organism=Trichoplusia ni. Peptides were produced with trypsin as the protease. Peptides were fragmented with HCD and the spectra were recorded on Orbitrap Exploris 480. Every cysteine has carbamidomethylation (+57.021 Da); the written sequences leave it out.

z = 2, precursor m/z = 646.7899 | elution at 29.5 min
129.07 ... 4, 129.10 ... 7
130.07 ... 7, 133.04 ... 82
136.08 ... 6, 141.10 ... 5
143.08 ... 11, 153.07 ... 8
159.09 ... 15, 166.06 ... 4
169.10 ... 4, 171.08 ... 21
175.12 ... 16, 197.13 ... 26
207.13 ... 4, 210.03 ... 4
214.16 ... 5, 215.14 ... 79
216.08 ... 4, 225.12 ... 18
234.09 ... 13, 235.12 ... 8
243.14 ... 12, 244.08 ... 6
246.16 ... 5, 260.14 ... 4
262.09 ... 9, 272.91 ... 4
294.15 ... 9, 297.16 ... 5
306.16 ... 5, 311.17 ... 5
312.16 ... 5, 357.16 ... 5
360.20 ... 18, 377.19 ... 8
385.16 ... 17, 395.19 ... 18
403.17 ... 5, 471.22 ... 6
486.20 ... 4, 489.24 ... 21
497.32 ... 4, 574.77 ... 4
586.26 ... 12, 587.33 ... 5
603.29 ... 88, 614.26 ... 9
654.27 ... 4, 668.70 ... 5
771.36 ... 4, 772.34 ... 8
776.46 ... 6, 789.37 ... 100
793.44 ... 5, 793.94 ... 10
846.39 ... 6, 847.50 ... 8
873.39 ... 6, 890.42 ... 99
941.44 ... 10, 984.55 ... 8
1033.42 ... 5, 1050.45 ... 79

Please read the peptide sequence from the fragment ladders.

Precursor m/z 646.7899 at 2+ works out to 1291.565 Da neutral mass.

y ions read from the C-terminal end; the starting point is water plus a proton (19.018):
y1 175.12: +156.10 = R
y2 246.16: +71.04 = A
y3 360.20: +114.04 = N
y4 489.24: +129.04 = E
y5 603.29: +114.05 = N
y6 789.37: +186.08 = W
y7 890.42: +101.05 = T
y8 1050.45: +160.03 = C(+57.02)
Between the last y ion and the whole peptide (MH+): 242.12 = a gap that fits E + L/I, or K + N (order open)

b ions, from the N-terminus, starting at a proton (1.007):
b2 243.14: +242.13 = a gap that fits E + L/I, or K + N (order open)
b3 403.17: +160.03 = C(+57.02)

Putting the steps together: (242.13 Da)CTWNENAR. This is not a full sequence.

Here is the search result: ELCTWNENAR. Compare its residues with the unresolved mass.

242.13 = EL (calculated 242.127)
The peptide's calculated mass is 1291.562 Da.

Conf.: 99%
Fragment matches: imm. C(cam) 133.04, imm. W 159.09, y1+ 175.12, a2+ 215.14, b2-H2O+ 225.12, int(CT-CO) 234.09, b2+ 243.14, int(CT-H2O) 244.08, y2+ 246.16, int(CT) 262.09, y3+ 360.20, b3-H2O+ 385.16, b3+ 403.17, b4-H2O+ 486.20, y4+ 489.24, y5-NH3+ 586.26, y5+ 603.29, y6-H2O+ 771.36, y6-NH3+ 772.34, y6+ 789.37, y7-NH3+ 873.39, y7+ 890.42, y8-NH3+ 1033.42, y8+ 1050.45